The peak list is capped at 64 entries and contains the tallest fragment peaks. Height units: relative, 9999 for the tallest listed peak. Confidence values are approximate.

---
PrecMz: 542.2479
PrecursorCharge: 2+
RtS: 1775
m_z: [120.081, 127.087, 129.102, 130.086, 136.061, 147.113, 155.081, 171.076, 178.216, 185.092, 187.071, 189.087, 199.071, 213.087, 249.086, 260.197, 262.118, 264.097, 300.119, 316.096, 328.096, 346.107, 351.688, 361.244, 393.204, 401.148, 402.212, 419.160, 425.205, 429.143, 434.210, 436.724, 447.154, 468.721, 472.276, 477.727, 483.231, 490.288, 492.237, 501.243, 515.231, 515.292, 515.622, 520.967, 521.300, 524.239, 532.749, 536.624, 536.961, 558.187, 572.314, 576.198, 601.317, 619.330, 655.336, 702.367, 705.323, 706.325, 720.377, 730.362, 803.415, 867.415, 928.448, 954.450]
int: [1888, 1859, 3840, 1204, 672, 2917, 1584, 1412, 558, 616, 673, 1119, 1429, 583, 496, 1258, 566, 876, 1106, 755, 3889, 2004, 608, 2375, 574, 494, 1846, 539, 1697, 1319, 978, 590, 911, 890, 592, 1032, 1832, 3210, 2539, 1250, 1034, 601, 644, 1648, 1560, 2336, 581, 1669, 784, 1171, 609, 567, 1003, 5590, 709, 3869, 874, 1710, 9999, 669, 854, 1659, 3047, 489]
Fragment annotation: 147.11 = y1 | 260.20 = y2 | 361.24 = y3 | 490.29 = y4 | 619.33 = y5 | 720.38 = y6 | 867.42 = y7 | 434.21 = y7^2 | 954.45 = y8 | 477.73 = y8^2 | 129.10 = y1-H2O | 130.09 = y1-NH3 | 472.28 = y4-H2O | 601.32 = y5-H2O | 702.37 = y6-H2O | 351.69 = y6-H2O^2 | 803.42 = y7-CH4SO | 402.21 = y7-CH4SO^2 | 425.21 = y7-H2O^2 | 468.72 = y8-H2O^2 | 199.07 = b2-H2O | 300.12 = b3-CH4SO | 346.11 = b3-H2O | 447.15 = b4-H2O | 576.20 = b5-H2O | 189.09 = a2
Top hit: ESM[Oxidation]TEETLK
Certainty: 99%
Other candidates: nothing close
Monoisotopic mass: 1082.4802 Da; From protein: Carbamoyl-phosphate synthase [ammonia], mitochondrial (CPS1, P31327); Residues: 897-905; Measured neutral mass: 1082.481 Da

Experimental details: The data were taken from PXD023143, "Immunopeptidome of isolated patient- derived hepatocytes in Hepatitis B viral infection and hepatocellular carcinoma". Taxon: Homo sapiens. Sample conditions: extract: HLA-I bound peptides (immunoprecipitation). Protease treatment was omitted before the peptides were measured. Acquired on Orbitrap Fusion Lumos with HCD.